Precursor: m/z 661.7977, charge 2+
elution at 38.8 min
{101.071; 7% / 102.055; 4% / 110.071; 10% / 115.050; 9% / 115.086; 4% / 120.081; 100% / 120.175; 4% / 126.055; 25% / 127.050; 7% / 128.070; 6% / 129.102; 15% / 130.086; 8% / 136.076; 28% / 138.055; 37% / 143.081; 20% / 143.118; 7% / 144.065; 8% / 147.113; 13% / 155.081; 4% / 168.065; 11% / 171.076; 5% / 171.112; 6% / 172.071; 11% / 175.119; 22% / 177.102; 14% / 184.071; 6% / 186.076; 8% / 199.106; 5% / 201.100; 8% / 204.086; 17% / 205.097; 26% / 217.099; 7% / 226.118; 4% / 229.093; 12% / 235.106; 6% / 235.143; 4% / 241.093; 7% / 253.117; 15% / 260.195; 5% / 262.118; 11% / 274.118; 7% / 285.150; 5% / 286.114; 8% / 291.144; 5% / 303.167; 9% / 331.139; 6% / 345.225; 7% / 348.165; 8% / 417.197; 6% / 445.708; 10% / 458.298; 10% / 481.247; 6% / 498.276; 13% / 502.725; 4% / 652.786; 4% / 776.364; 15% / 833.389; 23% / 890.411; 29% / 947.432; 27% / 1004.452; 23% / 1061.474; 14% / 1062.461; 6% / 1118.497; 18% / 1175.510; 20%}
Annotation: 110.07 is imm(H), 115.05 is int(GG), 120.08 is imm(F), 136.08 is imm(Y), 143.12 is int(GI-CO), 171.11 is int(GI), 172.07 is int(GGG), 175.12 is y1, 177.10 is a2, 205.10 is b2, 229.09 is int(GGGG), 262.12 is b3, 345.23 is y3, 417.20 is y7++, 445.71 is y8++, 481.25 is y4-NH3, 498.28 is y4, 502.73 is y10++, 652.79 is prec-H2O++, 776.36 is y6, 833.39 is y7, 890.41 is y8, 947.43 is y9, 1004.45 is y10, 1061.47 is y11, 1118.50 is y12, 1175.51 is y13
Best candidate: FGGGGGGGDYH[Oxidation]GIR
Match probability: 0.90
PTMs: oxidation on H11
Monoisotopic mass: 1321.5800 Da
Share of listed intensity explained: 58%
Bond coverage: 11 of 13
Precursor neutral mass: 1321.581 Da
Residues the ladder does not order: D9-Y10, G12-I13

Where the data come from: The sample material stems from Drosophila melanogaster. The digesting enzyme was trypsin. Note that the data were acquired on Q Exactive with HCD fragmentation.